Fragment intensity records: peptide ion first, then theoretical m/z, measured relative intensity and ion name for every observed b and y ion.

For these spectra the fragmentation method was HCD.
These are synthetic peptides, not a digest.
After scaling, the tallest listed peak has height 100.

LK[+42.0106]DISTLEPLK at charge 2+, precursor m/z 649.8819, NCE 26
* Mz 147.113 | rel 3 | annotation y1
* Mz 260.197 | rel 1 | annotation y2
* Mz 284.197 | rel 47 | annotation b2
* Mz 357.250 | rel 28 | annotation y3
* Mz 399.224 | rel 29 | annotation b3
* Mz 486.292 | rel 7 | annotation y4
* Mz 512.308 | rel 7 | annotation b4
* Mz 593.340 | rel 21 | annotation y10^2
* Mz 599.376 | rel 4 | annotation y5
* Mz 700.424 | rel 9 | annotation y6
* Mz 787.456 | rel 35 | annotation y7
* Mz 813.472 | rel 2 | annotation b7
* Mz 900.540 | rel 19 | annotation y8
* Mz 942.514 | rel 4 | annotation b8
* Mz 1015.567 | rel 100 | annotation y9
* Mz 1185.672 | rel 6 | annotation y10

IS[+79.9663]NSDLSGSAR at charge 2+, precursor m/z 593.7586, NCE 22
* Mz 175.119 | rel 7 | annotation y1
* Mz 281.090 | rel 33 | annotation b2
* Mz 390.210 | rel 44 | annotation y4
* Mz 477.242 | rel 100 | annotation y5
* Mz 590.326 | rel 54 | annotation y6
* Mz 597.192 | rel 20 | annotation b5
* Mz 705.353 | rel 35 | annotation y7
* Mz 792.385 | rel 42 | annotation y8
* Mz 906.428 | rel 36 | annotation y9
* Mz 1073.426 | rel 38 | annotation y10

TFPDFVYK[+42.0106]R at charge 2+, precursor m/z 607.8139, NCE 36
* Mz 175.119 | rel 18 | annotation y1
* Mz 249.123 | rel 9 | annotation b2
* Mz 345.224 | rel 9 | annotation y2
* Mz 483.756 | rel 15 | annotation y7^2
* Mz 508.288 | rel 52 | annotation y3
* Mz 607.356 | rel 42 | annotation y4
* Mz 754.425 | rel 100 | annotation y5
* Mz 869.452 | rel 78 | annotation y6
* Mz 966.504 | rel 95 | annotation y7

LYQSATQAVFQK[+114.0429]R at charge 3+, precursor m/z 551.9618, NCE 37
* Mz 175.119 | rel 21 | annotation y1
* Mz 277.155 | rel 12 | annotation b2
* Mz 346.696 | rel 5 | annotation y4^2
* Mz 396.230 | rel 1 | annotation y5^2
* Mz 405.213 | rel 7 | annotation b3
* Mz 417.257 | rel 17 | annotation y2
* Mz 492.245 | rel 3 | annotation b4
* Mz 545.315 | rel 34 | annotation y3
* Mz 563.282 | rel 3 | annotation b5
* Mz 664.330 | rel 2 | annotation b6
* Mz 692.384 | rel 100 | annotation y4
* Mz 791.452 | rel 39 | annotation y5
* Mz 862.489 | rel 39 | annotation y6
* Mz 990.548 | rel 11 | annotation y7
* Mz 1091.596 | rel 9 | annotation y8
* Mz 1162.633 | rel 5 | annotation y9
* Mz 1249.665 | rel 6 | annotation y10

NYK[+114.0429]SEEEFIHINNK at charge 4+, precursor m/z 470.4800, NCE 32
* Mz 131.081 | rel 7 | annotation y2^2
* Mz 147.113 | rel 27 | annotation y1
* Mz 261.156 | rel 25 | annotation y2
* Mz 278.114 | rel 9 | annotation b2
* Mz 313.174 | rel 35 | annotation y5^2
* Mz 338.850 | rel 3 | annotation y8^3
* Mz 369.716 | rel 11 | annotation y6^2
* Mz 375.199 | rel 37 | annotation y3
* Mz 443.251 | rel 21 | annotation y7^2
* Mz 488.283 | rel 43 | annotation y4
* Mz 507.772 | rel 19 | annotation y8^2
* Mz 520.251 | rel 10 | annotation b3
* Mz 572.293 | rel 19 | annotation y9^2
* Mz 588.957 | rel 5 | annotation y13^3
* Mz 625.342 | rel 100 | annotation y5
* Mz 636.815 | rel 9 | annotation y10^2
* Mz 680.331 | rel 26 | annotation y11^2
* Mz 738.426 | rel 26 | annotation y6
* Mz 885.494 | rel 15 | annotation y7
* Mz 1014.537 | rel 4 | annotation y8

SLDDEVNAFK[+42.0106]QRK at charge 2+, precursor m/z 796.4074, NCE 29
* Mz 147.113 | rel 6 | annotation y1
* Mz 201.123 | rel 31 | annotation b2
* Mz 303.214 | rel 11 | annotation y2
* Mz 316.150 | rel 17 | annotation b3
* Mz 410.245 | rel 1 | annotation y6^2
* Mz 431.177 | rel 19 | annotation b4
* Mz 431.272 | rel 20 | annotation y3
* Mz 467.267 | rel 10 | annotation y7^2
* Mz 516.801 | rel 9 | annotation y8^2
* Mz 560.220 | rel 29 | annotation b5
* Mz 581.322 | rel 30 | annotation y9^2
* Mz 601.378 | rel 32 | annotation y4
* Mz 638.836 | rel 31 | annotation y10^2
* Mz 659.288 | rel 9 | annotation b6
* Mz 696.349 | rel 41 | annotation y11^2
* Mz 748.446 | rel 44 | annotation y5
* Mz 752.891 | rel 8 | annotation y12^2
* Mz 773.331 | rel 3 | annotation b7
* Mz 819.484 | rel 37 | annotation y6
* Mz 844.368 | rel 8 | annotation b8
* Mz 933.526 | rel 100 | annotation y7
* Mz 991.437 | rel 2 | annotation b9
* Mz 1032.595 | rel 39 | annotation y8
* Mz 1161.637 | rel 11 | annotation y9
* Mz 1276.664 | rel 11 | annotation y10
* Mz 1391.691 | rel 18 | annotation y11
* Mz 1445.702 | rel 1 | annotation b12